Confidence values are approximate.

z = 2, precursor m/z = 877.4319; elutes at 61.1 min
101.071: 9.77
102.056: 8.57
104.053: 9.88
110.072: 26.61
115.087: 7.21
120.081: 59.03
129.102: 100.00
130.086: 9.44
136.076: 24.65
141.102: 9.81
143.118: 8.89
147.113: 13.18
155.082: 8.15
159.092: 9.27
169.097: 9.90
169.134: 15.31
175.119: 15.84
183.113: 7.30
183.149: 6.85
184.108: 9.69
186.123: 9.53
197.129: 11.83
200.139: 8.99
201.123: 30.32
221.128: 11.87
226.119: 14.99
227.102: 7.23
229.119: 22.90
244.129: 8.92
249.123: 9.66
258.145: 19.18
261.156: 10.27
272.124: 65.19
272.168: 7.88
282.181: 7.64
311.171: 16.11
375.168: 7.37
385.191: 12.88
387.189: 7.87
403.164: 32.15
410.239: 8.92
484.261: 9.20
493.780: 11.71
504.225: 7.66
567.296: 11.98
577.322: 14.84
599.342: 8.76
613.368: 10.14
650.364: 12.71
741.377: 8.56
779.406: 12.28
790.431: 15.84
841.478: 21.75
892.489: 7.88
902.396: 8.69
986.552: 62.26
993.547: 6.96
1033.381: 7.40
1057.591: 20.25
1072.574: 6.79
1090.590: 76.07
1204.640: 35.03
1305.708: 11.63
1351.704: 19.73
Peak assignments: 175.119 -> y1 | 650.364 -> y5 | 779.406 -> y6 | 892.489 -> y7 | 993.547 -> y8 | 1090.590 -> y9 | 1204.640 -> y10 | 1351.704 -> y11 | 403.164 -> b3 | 1072.574 -> y9-H2O | 375.168 -> a3 | 101.071 -> imm. Q | 102.056 -> imm. E | 104.053 -> imm. M | 120.081 -> imm. F | 136.076 -> imm. Y
Interpretation: [Acetyl]-VNM[Oxidation]FNPTLEAQYIR (85%); else anything else (15%)
Modifications: acetylation on the N-terminus and oxidation on M3
Monoisotopic mass: 1752.8505 Da
Mass error: -0.7 ppm
Matched intensity: 31%
From protein: Lactadherin (Mfge8, Q3TDU5)
Taxon: Mus musculus
Neutral mass: 1752.849 Da

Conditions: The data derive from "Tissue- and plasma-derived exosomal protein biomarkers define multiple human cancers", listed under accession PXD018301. Organisms in this study: Homo sapiens and Mus musculus. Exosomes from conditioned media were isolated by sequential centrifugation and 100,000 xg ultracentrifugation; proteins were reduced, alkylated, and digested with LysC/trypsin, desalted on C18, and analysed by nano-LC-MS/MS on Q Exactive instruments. Sample details: strain: 4T1 (breast cancer cell line); material: exosomes from cell culture supernatant; extract: sequential ultracentrifugation, tryptic digest. The protein sample was treated with trypsin for digestion. Fragmentation | HCD.